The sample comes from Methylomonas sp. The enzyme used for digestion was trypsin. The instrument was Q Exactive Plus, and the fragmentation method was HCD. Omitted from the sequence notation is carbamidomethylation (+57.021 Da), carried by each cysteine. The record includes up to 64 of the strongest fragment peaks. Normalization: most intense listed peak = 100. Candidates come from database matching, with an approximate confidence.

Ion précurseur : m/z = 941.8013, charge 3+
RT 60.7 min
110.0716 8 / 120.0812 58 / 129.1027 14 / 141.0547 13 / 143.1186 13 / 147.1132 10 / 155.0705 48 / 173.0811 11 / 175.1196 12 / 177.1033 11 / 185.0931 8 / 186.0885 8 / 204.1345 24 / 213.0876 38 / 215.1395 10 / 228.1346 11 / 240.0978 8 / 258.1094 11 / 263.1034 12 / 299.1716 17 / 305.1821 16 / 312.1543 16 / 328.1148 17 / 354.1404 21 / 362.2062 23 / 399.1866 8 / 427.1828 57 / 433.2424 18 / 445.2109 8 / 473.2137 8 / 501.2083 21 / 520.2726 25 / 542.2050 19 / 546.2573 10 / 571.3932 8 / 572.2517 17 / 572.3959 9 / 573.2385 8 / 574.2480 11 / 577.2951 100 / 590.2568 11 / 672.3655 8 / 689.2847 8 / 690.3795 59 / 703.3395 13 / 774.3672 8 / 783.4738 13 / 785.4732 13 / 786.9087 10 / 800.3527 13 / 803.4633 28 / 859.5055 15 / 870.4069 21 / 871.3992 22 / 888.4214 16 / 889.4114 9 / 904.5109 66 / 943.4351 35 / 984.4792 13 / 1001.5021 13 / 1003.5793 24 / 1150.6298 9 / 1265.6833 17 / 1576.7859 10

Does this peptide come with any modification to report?
No reportable modification.

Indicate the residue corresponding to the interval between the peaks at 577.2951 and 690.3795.
The gap amounts to 113.0844; the matching residue is leucine or isoleucine (L/I) at residue mass 113.0841.

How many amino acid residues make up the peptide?
Its length is 27 residues.

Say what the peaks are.
y1 147.1132 | y2 204.1345 | y3 305.1821 | y4 362.2062 | y5 433.2424 | y6 520.2726 | y7 577.2951 | y8 690.3795 | y9 803.4633 | y10 904.5109 | y11 1003.5793 | y13 1265.6833 | b2 258.1094 | b5 590.2568 | b6 703.3395 | b8 888.4214 | b9 1001.5021 | y1-H2O 129.1027 | y8-H2O 672.3655 | b2-H2O 240.0978 | b3-H2O 354.1404 | b4-H2O 501.2083 | b5-H2O 572.2517 | b7-NH3 800.3527 | b8-H2O 870.4069 | b8-NH3 871.3992 | b9-NH3 984.4792 | int. DP-CO 185.0931 | int. NA 186.0885 | int. DP 213.0876 | int. TL 215.1395 | int. LN 228.1346 | int. DF 263.1034 | int. ALN 299.1716 | int. PDV 312.1543 | int. DPD 328.1148 | int. DPDV 427.1828 | int. PDVDF 574.2480 | imm(F) 120.0812

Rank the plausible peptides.
1) EQNFALNALMDPDVDFVTLIGSAGTGK 99%

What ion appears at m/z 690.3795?
Identity of m/z 690.3795: y8 - the last 8 residues (IGSAGTGK), charge 1+.

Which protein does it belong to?
Phosphate starvation-inducible protein PhoH (A1356_13890, A0A177P7G4, Methylomonas koyamae), residues 264 to 290.

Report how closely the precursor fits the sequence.
Referenced to the computed m/z of 941.8005, the error is +0.9 ppm.